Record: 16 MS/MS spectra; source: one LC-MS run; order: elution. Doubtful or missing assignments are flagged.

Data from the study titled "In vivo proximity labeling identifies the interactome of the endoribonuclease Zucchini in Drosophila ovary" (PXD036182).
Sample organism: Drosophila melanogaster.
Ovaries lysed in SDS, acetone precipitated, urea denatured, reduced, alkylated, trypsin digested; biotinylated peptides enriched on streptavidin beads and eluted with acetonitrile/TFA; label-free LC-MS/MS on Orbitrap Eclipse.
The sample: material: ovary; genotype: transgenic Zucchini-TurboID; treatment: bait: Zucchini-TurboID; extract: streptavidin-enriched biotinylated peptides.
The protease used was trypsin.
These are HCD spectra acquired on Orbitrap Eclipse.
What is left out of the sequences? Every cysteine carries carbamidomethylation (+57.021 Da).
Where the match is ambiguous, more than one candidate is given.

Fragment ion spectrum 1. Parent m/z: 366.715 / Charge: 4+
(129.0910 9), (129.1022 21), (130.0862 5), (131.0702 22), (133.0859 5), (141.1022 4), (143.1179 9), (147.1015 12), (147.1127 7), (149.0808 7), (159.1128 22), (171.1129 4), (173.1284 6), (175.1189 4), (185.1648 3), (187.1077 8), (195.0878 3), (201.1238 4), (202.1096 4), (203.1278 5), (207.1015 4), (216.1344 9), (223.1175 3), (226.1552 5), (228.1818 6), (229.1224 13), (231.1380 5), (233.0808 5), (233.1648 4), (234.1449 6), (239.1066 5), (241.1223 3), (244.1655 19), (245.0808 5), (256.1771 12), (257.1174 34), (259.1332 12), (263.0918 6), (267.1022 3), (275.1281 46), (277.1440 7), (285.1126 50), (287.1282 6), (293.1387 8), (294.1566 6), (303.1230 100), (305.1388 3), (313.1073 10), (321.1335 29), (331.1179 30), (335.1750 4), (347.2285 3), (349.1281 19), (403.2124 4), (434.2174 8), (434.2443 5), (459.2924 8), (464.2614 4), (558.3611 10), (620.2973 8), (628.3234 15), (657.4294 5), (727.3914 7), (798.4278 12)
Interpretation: RVM(+15.99)SGFLVVSKPK
Conf.: 0.90
Next best: nothing close
Modified residues: oxidation on M3
Theoretical neutral mass: 1462.8330 Da
Intensity explained: 15%
Backbone bonds with an ion: 7 of 12
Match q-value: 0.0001
Annotation:
129.10 y1-18
130.09 y1-17
147.11 y1
202.11 b3^2
226.16 y2-18
228.18 a2
244.17 y2
256.18 b2
403.21 b3
459.29 y4
558.36 y5
657.43 y6

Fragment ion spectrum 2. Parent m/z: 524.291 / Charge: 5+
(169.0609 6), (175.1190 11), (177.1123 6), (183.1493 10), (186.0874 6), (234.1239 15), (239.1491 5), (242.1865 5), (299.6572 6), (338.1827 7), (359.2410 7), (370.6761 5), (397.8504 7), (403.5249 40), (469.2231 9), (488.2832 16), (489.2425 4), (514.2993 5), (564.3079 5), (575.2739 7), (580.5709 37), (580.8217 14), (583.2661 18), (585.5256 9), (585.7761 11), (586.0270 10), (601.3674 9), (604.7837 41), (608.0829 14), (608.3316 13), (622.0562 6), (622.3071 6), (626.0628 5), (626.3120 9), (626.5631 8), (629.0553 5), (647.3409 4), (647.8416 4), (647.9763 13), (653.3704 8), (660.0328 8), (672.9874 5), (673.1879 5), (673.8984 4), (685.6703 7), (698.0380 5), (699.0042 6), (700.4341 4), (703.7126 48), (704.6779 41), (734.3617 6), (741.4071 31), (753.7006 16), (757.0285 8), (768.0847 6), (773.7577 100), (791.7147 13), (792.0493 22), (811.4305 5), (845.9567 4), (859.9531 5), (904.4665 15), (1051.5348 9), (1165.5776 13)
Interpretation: IGQPIMSVRSSDRYKAQVIEALR
Conf.: 0.99
Next best: nothing close
Modified residues: none
Theoretical neutral mass: 2616.4170 Da
Intensity explained: 30%
Backbone bonds with an ion: 11 of 22
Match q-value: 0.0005
Annotation:
175.12 y1
359.24 y3
488.28 y4
601.37 y5
660.03 y17^3
673.90 y11^2
700.43 y6
703.71 y18^3
741.41 y19^3
773.76 y20^3
859.95 b15^2

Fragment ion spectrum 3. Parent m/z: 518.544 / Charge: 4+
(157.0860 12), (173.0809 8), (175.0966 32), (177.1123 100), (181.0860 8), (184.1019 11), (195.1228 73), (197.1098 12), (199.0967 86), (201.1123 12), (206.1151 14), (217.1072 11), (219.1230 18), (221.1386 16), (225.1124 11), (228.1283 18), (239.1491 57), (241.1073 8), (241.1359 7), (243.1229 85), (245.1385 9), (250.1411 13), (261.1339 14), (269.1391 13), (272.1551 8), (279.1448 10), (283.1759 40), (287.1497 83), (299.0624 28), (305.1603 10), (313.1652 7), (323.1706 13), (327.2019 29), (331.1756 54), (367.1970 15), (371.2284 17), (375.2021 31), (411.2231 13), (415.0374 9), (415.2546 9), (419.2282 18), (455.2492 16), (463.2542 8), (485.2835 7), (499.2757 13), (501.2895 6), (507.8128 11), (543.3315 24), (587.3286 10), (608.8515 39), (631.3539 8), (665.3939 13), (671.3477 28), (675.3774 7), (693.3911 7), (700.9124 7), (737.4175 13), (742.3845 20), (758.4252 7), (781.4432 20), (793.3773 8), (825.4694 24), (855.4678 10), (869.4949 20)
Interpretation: RAGISADALMAKISIQNRR
Conf.: 0.90
Next best: nothing close
Modified residues: none
Theoretical neutral mass: 2070.1480 Da
Intensity explained: 15%
Backbone bonds with an ion: 7 of 18
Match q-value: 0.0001
Annotation:
419.23 b9-18^2
485.28 b5
507.81 y8^2
543.33 y9^2
608.85 y10^2
665.39 y11^2
671.35 b7
700.91 y12^2
742.38 b8
758.43 y13^2
855.47 b9
869.49 y7-17

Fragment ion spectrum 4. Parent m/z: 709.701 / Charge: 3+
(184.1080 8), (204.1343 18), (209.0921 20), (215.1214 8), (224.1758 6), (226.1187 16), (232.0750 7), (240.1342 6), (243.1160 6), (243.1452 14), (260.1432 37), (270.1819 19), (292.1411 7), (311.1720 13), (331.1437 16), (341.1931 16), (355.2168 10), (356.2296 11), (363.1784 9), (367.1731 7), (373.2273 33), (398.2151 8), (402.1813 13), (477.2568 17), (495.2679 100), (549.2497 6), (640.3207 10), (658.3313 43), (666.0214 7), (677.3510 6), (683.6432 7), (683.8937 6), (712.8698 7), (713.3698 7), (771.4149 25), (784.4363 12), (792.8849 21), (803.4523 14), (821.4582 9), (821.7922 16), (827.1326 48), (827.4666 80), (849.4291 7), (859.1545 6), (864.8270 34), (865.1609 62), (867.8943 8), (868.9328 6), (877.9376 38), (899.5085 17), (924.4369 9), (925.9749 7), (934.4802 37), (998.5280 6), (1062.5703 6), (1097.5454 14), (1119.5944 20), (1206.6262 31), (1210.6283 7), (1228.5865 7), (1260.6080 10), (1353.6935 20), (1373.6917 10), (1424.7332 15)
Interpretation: MKIGLCAFSGYKIYPGHGK
Conf.: 0.99
Next best: nothing close
Modified residues: only the fixed ones
Theoretical neutral mass: 2126.0805 Da
Intensity explained: 53%
Backbone bonds with an ion: 17 of 18
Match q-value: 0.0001
Annotation:
204.13 y2
232.08 int CA
243.12 b2-17
260.14 b2
292.14 int PGH
331.14 int GLC
341.19 y3
355.22 b3-18
373.23 b3
398.22 y4
402.18 int GLCA
495.27 y5
658.33 y6
666.02 y18^3
677.35 y12^2
712.87 y13^2
713.37 y13^2+i
771.41 y7
792.88 y14^2
849.43 y15^2
868.93 y16-18^2
877.94 y16^2
899.51 y8
925.97 y17-17^2
934.48 y17^2
998.53 y18^2
1062.57 y9
1119.59 y10
1206.63 y11
1228.59 b11
1353.69 y12
1424.73 y13

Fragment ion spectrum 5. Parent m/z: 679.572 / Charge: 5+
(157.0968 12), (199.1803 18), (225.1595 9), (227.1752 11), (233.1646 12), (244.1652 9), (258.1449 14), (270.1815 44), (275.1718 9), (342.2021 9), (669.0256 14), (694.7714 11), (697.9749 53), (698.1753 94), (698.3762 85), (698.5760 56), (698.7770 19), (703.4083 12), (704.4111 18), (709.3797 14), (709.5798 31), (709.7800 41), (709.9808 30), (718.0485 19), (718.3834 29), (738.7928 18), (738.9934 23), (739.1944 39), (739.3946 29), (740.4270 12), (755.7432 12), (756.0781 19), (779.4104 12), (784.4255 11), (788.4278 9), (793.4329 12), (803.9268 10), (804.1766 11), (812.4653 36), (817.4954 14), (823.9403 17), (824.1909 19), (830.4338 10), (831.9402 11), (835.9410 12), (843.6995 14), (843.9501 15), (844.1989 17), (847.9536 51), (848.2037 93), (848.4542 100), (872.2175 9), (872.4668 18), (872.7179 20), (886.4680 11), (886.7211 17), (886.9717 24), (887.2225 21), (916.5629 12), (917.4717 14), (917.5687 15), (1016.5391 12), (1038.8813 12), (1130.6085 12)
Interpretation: FVEKGNLEVLLFTLQSKMRANNQKPYTPK
Conf.: 0.90
Next best: nothing close
Modified residues: none
Theoretical neutral mass: 3392.8279 Da
Intensity explained: 12%
Backbone bonds with an ion: 8 of 28
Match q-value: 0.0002
Annotation:
244.17 y2
669.03 y17^3
718.05 y18^3
718.38 y18^3+i
755.74 y19^3
756.08 y19^3+i
788.43 b7
793.43 y20^3
831.94 y14^2
886.97 y15-18^2
917.47 b8
1016.54 b9

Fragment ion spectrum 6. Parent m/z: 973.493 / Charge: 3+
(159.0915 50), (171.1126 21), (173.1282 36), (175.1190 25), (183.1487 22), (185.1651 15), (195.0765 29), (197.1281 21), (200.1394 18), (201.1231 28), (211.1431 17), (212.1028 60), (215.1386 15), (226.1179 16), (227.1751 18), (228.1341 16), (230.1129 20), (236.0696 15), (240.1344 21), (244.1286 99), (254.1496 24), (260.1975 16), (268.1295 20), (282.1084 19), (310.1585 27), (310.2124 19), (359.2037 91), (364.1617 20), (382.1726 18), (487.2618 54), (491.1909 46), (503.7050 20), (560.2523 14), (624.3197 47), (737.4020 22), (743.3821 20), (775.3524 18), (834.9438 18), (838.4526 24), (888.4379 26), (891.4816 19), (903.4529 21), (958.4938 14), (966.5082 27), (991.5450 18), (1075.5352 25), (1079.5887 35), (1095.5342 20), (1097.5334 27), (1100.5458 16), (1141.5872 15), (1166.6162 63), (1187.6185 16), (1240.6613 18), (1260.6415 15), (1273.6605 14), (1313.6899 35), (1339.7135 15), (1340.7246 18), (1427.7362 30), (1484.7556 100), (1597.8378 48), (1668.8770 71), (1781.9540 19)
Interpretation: NPSTSTDAYSLIALGNFSLQTLHQPSR
Conf.: 0.99
Next best: nothing close
Modified residues: none
Theoretical neutral mass: 2917.4570 Da
Intensity explained: 57%
Backbone bonds with an ion: 17 of 26
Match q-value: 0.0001
Annotation:
171.11 int LG
173.13 int SL-28
175.12 y1
195.08 b2-17
197.13 int TL-18
201.12 int SL
212.10 b2
215.14 int TL
226.12 int QP
227.18 int LI
230.11 int QT
282.11 b3-17
359.20 y3
382.17 b4-18
487.26 y4
624.32 y5
737.40 y6
834.94 y15^2
838.45 y7
891.48 y16^2
966.51 y8
991.55 y18^2
1079.59 y9
1166.62 y10
1313.69 y11
1427.74 y12
1484.76 y13
1597.84 y14
1668.88 y15
1781.95 y16

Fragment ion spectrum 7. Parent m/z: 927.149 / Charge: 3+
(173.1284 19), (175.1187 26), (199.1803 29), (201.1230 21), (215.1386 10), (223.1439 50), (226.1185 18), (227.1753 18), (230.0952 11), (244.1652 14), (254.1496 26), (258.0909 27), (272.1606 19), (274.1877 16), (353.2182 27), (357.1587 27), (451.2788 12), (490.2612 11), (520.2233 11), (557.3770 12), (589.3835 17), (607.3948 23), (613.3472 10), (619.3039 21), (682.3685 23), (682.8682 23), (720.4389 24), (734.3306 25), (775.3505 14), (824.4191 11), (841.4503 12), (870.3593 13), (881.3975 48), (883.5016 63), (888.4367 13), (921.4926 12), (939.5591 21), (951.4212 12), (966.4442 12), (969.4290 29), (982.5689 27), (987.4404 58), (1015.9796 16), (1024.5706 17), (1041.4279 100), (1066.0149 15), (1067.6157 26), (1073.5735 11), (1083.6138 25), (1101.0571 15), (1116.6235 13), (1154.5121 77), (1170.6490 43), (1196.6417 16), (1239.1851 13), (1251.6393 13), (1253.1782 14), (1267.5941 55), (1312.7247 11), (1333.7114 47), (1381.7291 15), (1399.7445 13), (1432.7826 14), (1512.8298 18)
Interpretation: LIEGSRGILQGTSSLLLCFDESEVR
Conf.: 0.99
Next best: nothing close
Modified residues: only the fixed ones
Theoretical neutral mass: 2778.4222 Da
Intensity explained: 36%
Backbone bonds with an ion: 15 of 24
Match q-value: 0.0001
Annotation:
175.12 y1
199.18 a2
227.18 b2
274.19 y2
490.26 y4
613.35 b12^2
619.30 y5
734.33 y6
881.40 y7
939.56 b9
1041.43 y8
1067.62 b10
1154.51 y9
1267.59 y10
1312.72 b13
1381.73 b14-18
1399.74 b14
1512.83 b15

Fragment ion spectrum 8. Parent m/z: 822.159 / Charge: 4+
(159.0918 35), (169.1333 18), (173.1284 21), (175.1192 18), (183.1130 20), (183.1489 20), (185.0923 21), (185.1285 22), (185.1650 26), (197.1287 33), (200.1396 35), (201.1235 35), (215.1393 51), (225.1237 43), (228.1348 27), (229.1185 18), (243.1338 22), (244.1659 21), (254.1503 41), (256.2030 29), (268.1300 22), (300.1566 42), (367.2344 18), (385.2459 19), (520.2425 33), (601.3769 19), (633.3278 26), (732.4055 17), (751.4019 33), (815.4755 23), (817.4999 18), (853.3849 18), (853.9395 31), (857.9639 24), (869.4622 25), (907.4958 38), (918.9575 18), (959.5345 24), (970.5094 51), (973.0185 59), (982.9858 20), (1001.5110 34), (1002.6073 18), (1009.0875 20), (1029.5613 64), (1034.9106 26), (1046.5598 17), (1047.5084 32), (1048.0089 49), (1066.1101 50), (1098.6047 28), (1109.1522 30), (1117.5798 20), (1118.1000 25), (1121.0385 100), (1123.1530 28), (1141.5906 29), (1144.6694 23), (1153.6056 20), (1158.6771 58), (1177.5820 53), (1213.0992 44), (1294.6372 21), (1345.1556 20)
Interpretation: ELGLPSTYAIFEEESYNMIKTHIQQTSR
Conf.: 0.99
Next best: nothing close
Modified residues: none
Theoretical neutral mass: 3284.6023 Da
Intensity explained: 37%
Backbone bonds with an ion: 15 of 27
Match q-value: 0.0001
Annotation:
175.12 y1
215.14 a2
225.12 b2-18
243.13 b2
300.16 b3
520.24 int PSTYA
633.33 int PSTYAI
732.41 y6
853.94 y14^2
869.46 y7
970.51 y8
982.99 y16^2
1047.51 y17^2
1048.01 y17^2+i
1098.60 y9
1121.04 y18^2
1177.58 y19^2
1213.10 y20^2
1294.64 y21^2
1345.16 y22^2

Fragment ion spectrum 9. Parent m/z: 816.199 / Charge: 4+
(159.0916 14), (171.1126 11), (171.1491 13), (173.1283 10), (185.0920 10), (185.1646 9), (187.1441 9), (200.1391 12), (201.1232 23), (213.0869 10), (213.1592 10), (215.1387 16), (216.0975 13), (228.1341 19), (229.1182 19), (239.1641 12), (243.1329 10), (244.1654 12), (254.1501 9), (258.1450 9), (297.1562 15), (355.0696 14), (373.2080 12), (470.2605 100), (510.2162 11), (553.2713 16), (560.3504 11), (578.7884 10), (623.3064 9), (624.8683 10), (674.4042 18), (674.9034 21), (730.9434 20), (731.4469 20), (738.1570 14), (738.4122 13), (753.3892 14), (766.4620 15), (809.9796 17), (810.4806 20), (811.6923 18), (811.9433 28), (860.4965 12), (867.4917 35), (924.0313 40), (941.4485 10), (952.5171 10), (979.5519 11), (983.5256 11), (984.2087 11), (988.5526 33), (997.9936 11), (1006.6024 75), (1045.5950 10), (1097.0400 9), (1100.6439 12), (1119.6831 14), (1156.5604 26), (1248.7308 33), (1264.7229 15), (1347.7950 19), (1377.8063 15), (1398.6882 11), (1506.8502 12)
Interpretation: QSVETLKSWNIELDSALVEIPARVLPPEK
Conf.: 0.90
Next best: nothing close
Modified residues: none
Theoretical neutral mass: 3260.7656 Da
Intensity explained: 72%
Backbone bonds with an ion: 13 of 28
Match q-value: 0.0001
Annotation:
159.09 immonium W
185.16 int LV-28
187.14 int TL-28
200.14 int NI-28
201.12 int VE-28
213.16 int LV
215.14 int TL
216.10 b2
228.13 int NI
229.12 int VE
243.13 int IE
258.15 y2-18
297.16 b3-18
373.21 y3
470.26 y4
560.35 y10^2
578.79 b10-17^2
624.87 y11^2
674.40 y12^2
674.90 y12^2+i
730.94 y13^2
731.45 y13^2+i
766.46 y14^2
809.98 y15^2
810.48 y15^2+i
811.69 p-18^4
811.94 p-17^4
867.49 y16^2
924.03 y17^2
979.55 y18-18^2
988.55 y18^2
1006.60 y9
1119.68 y10
1156.56 b10-17
1248.73 y11
1347.80 y12
1398.69 b12-17

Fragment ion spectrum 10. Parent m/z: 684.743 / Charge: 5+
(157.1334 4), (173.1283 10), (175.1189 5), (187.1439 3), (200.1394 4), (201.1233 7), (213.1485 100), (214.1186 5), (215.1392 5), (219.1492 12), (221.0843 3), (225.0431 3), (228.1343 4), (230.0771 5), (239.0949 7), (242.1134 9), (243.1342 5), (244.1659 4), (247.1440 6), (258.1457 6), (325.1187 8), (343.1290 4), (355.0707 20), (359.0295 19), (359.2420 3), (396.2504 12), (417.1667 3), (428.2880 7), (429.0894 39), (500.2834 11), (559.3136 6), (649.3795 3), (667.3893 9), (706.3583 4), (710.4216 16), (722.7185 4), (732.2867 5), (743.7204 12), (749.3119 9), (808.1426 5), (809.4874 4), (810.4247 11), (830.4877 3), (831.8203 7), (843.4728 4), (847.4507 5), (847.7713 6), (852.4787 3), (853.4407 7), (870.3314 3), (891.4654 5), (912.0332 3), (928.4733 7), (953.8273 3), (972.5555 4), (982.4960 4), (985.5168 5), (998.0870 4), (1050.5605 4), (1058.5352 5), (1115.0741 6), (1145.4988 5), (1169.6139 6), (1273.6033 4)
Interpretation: VFNDSGEIESIIM(+15.99)LGQKAVVKFKDDEGFCK
Conf.: 0.90
Next best: nothing close
Modified residues: oxidation on M13
Theoretical neutral mass: 3418.6789 Da
Intensity explained: 17%
Backbone bonds with an ion: 9 of 29
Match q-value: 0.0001
Annotation:
219.15 a2
247.14 b2
732.29 b7-17
743.72 y19^3
749.31 b7
810.42 y21^3
853.44 y22^3
870.33 y7
928.47 y16^2
1058.54 y18^2
1115.07 y19^2
1145.50 y9

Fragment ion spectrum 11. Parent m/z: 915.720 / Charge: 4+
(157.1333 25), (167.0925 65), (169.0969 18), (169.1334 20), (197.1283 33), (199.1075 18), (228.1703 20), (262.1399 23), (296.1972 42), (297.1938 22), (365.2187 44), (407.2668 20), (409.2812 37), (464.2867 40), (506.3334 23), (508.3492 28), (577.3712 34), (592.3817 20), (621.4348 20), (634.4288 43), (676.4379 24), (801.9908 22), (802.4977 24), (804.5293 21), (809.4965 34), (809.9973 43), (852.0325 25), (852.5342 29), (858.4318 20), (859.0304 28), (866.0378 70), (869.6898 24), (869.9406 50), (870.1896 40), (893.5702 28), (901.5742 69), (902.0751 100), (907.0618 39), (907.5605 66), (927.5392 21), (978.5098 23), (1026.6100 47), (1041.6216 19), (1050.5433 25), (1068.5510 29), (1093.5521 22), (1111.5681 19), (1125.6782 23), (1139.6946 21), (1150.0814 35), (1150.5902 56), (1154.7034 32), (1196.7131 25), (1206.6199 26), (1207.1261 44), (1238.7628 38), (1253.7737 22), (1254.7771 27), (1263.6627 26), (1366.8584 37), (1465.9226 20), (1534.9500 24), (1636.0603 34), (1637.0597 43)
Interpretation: ALPTESQNFFILYANVEKNIFEARSLSSLDDK
Conf.: 0.60
Next best: nothing close
Annotation:
157.13 a2
262.14 y2
365.22 b4-18
869.69 y30^4
869.94 y30^4+i
870.19 y30^4+2i
978.51 y25^3
1068.55 y19^2
1150.08 y20^2
1150.59 y20^2+i
1206.62 y21^2
1207.13 y21^2+i

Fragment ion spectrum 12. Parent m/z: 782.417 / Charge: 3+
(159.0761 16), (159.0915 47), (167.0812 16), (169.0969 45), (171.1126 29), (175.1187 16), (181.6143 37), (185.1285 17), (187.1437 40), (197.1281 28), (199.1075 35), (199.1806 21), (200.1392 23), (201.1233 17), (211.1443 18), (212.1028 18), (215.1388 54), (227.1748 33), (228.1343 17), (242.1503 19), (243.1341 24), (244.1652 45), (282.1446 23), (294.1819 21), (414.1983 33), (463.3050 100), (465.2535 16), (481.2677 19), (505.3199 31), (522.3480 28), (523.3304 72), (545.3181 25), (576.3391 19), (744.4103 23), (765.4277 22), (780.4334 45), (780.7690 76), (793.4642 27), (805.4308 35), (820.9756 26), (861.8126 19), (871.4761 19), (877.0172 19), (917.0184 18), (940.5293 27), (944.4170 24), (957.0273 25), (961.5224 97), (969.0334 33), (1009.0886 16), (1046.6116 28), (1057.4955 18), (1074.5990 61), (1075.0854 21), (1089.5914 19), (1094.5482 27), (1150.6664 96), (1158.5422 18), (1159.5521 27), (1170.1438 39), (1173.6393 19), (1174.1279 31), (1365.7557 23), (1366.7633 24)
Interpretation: ARGFLPYVGIITIFM(+15.99)NEYPK
Conf.: 0.90
Next best: nothing close
Modified residues: oxidation on M15
Theoretical neutral mass: 2344.2290 Da
Intensity explained: 20%
Backbone bonds with an ion: 8 of 19
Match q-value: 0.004
Annotation:
244.17 y2
481.27 b9^2
545.32 b5
805.43 b7
944.42 y7
961.52 b9
1046.61 a10
1057.50 y8
1074.60 b10
1094.55 y9-64
1158.54 y9

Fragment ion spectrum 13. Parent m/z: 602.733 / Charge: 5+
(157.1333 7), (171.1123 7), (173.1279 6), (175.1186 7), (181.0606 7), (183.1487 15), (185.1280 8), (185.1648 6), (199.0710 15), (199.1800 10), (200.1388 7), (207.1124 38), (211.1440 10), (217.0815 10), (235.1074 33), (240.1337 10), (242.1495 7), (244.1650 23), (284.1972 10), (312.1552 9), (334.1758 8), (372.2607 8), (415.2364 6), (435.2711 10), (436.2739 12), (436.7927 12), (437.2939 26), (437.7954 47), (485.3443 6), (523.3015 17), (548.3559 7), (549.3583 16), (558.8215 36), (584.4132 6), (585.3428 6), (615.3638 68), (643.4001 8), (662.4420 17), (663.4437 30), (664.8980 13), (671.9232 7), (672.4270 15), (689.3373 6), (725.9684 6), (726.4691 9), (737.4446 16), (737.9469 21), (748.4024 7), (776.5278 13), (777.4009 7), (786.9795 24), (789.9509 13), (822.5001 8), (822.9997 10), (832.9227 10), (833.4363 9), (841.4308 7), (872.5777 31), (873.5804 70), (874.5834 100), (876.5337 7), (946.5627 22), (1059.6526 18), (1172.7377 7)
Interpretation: EKQTTYTALKGAFNQVLAVLTRVSQDK
Conf.: 0.60
Next best: nothing close
Annotation:
240.13 b2-18
523.30 y9^2
558.82 y10^2
615.36 y11^2
664.90 y12^2
777.40 b14^2
832.92 b15-17^2
841.43 b15^2

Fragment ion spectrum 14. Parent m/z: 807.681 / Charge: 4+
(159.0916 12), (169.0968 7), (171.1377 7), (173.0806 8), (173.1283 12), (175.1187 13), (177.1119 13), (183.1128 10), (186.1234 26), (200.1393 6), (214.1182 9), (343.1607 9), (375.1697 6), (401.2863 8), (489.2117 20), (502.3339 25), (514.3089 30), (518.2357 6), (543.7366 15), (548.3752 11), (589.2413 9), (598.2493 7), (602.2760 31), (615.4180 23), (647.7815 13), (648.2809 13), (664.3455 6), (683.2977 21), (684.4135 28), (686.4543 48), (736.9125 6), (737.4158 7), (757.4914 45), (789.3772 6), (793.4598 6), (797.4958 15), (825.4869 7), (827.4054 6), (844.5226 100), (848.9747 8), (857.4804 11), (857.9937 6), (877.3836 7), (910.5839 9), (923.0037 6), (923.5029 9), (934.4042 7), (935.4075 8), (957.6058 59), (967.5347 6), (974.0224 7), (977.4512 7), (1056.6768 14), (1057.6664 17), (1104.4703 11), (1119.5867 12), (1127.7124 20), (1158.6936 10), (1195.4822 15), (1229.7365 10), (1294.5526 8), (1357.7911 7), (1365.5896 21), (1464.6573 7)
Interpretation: NVELGKLAMYYTMQLDGAATFLIGIPNRK
Conf.: 0.99
Next best: nothing close
Modified residues: none
Theoretical neutral mass: 3226.6883 Da
Intensity explained: 24%
Backbone bonds with an ion: 15 of 28
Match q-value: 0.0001
Annotation:
186.12 a2
214.12 b2
343.16 b3
514.31 y4
684.41 y6
736.91 y14^2
737.42 b7-17
793.46 y15^2
797.50 y7
825.49 b8
848.97 y16-17^2
857.48 y16^2
910.58 y8
923.00 y17^2
923.50 y17^2+i
1119.59 b10
1158.69 y10
1229.74 y11
1357.79 y13
Apparently also in the isolation window: VSGMNPGYGATCVAVLSAALTILR [z=3] - y1 175.12, b4 375.17, y3 401.29, b5 489.21, y4 502.33, y5 615.42, y6 686.45, y7 757.49, y8 844.52, b10 934.40, y9 957.61, y10 1056.68, y11 1127.71, b12 1195.48, b13 1294.55, b14 1365.59, b15 1464.66

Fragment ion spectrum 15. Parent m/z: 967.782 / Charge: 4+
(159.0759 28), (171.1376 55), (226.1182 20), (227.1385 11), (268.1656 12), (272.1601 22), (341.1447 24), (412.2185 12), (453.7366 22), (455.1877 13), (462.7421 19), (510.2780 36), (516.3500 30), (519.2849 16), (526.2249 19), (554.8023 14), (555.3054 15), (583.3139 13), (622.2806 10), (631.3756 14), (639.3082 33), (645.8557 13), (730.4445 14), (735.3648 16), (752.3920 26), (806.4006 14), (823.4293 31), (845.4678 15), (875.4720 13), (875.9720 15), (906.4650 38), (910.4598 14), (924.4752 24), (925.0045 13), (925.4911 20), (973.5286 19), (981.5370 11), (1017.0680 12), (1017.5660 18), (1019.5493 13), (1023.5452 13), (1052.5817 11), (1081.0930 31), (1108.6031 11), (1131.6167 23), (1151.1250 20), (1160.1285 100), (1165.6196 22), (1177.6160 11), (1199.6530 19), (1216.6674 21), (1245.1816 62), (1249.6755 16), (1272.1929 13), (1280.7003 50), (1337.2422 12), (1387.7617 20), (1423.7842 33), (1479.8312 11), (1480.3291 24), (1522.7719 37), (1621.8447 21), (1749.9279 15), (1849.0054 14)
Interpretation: SALPQDNALLATLAGLGTGAAIVKVGTDYIQDVDKLQK
Conf.: 0.99
Next best: nothing close
Modified residues: none
Theoretical neutral mass: 3867.0993 Da
Intensity explained: 63%
Backbone bonds with an ion: 24 of 37
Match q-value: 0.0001
Annotation:
159.08 b2
226.12 int PQ
272.16 b3
341.14 int PQD
455.19 int PQDN
516.35 y4
526.22 int PQDNA
631.38 y5
639.31 int PQDNAL
730.44 y6
845.47 y7
875.47 y15^2
875.97 y15^2+i
910.46 b9
925.00 y16^2
973.53 y8
1017.07 y18^2
1017.57 y18^2+i
1023.55 b10
1052.58 y19^2
1081.09 y20^2
1131.62 y21^2
1151.13 y22-18^2
1160.13 y22^2
1177.62 b12-18
1199.65 y35^3
1216.67 y23^2
1245.18 y24^2
1249.68 y10
1272.19 y25-17^2
1280.70 y25^2
1337.24 y26^2
1387.76 y27^2
1479.83 y29^2
1480.33 y29^2+i
1522.77 y13
1621.84 y14
1749.93 y15
1849.01 y16

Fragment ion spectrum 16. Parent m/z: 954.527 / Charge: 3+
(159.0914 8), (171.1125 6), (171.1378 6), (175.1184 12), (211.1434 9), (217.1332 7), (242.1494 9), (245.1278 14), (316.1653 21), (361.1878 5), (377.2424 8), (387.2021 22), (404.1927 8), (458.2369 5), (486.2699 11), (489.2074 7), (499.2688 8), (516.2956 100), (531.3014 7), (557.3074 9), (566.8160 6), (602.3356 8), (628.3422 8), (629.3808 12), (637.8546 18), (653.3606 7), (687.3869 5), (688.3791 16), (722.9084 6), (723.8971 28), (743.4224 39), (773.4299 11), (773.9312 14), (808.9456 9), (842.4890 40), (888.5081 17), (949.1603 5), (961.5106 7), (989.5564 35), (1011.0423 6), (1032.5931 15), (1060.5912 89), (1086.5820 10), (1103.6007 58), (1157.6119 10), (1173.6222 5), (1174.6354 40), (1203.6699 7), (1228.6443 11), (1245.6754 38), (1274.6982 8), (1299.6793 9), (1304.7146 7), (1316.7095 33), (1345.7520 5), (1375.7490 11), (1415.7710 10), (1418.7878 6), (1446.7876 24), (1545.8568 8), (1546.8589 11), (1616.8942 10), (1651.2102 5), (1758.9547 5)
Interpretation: ATPLFQRFVPFAAVAAANFVNIPLMR
Conf.: 0.99
Next best: nothing close
Modified residues: none
Theoretical neutral mass: 2860.5574 Da
Intensity explained: 85%
Backbone bonds with an ion: 14 of 25
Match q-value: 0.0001
Annotation:
171.11 int AV
175.12 y1
211.14 int PL
217.13 int PF-28
242.15 a3
245.13 int PF
316.17 int PFA
361.19 int NFV
387.20 int PFAA
404.19 int AANF
486.27 int PLFQ
499.27 y4-17
516.30 y4
531.30 int QRFV
557.31 int PFAAVA
629.38 y5
688.38 b12^2
723.90 b13^2
743.42 y6
773.43 b14^2
773.93 b14^2+i
808.95 b15^2
842.49 y7
989.56 y8
1032.59 a9
1060.59 b9
1086.58 y9-17
1103.60 y9
1157.61 y10-17
1174.64 y10
1228.64 y11-17
1245.68 y11
1299.68 y12-17
1304.71 b11
1316.71 y12
1375.75 b12
1415.77 y13
1418.79 a13
1446.79 b13
1545.86 b14
1546.86 b14+i
1616.89 b15
1758.95 b17